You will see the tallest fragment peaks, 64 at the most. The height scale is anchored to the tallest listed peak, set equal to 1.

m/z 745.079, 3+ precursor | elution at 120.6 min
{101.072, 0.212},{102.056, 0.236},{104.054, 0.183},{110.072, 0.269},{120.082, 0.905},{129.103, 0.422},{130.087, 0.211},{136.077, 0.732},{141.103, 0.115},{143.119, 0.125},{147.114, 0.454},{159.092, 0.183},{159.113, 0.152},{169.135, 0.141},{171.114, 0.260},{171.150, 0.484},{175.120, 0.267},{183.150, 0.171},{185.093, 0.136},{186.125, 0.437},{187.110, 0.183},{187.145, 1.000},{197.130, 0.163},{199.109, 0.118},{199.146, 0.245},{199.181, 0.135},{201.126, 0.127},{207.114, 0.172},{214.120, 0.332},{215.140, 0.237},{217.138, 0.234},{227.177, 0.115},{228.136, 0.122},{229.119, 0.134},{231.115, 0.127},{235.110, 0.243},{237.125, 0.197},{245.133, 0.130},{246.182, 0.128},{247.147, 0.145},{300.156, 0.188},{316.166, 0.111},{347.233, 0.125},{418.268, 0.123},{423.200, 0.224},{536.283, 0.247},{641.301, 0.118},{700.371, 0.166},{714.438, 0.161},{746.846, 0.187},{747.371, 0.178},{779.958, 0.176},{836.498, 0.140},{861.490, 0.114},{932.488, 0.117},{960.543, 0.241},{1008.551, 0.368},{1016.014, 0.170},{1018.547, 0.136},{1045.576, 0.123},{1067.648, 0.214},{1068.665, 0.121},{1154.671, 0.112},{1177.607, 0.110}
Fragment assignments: y1 at 147.114; y2 at 246.182; y3 at 347.233; y4 at 418.268; y10 at 1008.551; y16++ at 861.490; y18++ at 960.543; b2 at 199.146; y1-H2O at 129.103; y1-NH3 at 130.087; y4-NH3++ at 201.126; a2 at 171.150; internal PTT at 300.156; immonium F at 120.082; immonium Y at 136.077
Assignment: VVDPTTFVRPIYAGN[+0.9840]ALATVK
Certainty: 0.80
Observed mass: 2232.215 Da

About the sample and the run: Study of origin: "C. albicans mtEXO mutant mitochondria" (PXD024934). Species: Candida albicans. Experimental condition: material: isolated mitochondria; extract: FASP trypsin digest. The protein sample was treated with trypsin for digestion. The measurements used LTQ Orbitrap Elite as the mass spectrometer and HCD for fragmentation.